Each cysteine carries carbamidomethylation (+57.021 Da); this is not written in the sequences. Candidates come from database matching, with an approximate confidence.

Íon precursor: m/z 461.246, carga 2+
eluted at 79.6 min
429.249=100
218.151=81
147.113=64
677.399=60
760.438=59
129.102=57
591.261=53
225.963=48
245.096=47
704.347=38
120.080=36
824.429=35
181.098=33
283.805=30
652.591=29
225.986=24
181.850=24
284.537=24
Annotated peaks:
147.113 y1
218.151 y2
677.399 y6
824.429 y7
245.096 b2
591.261 b5
704.347 b6
129.102 y1-H2O
760.438 y7-CH4SO
181.098 b2-CH4SO
429.249 precursor-CH4SO^2
120.080 immonium F
Likeliest peptide: PM[+15.9949]FQAIAK
Assignment confidence: secure
Formula: C42H68N10O11S
Calculated mass: 920.4790 Da
Bonds covered: 5 of 7
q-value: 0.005
Observed mass: 920.477 Da
Peptide ends: one end was not made by the enzyme
Stretches of unproven order: F3-A5

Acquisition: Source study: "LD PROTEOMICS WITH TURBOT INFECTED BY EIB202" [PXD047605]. Organism: Scophthalmus maximus. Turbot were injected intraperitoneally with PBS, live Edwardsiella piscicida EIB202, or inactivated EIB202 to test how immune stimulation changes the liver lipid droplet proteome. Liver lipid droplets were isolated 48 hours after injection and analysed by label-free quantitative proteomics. Conditions of this sample: material: liver lipid droplets; time: 48 hours post-injection; treatment: PBS injection (control). The digesting enzyme was trypsin. The instrument in this experiment was Q Exactive HF; ions were fragmented by HCD.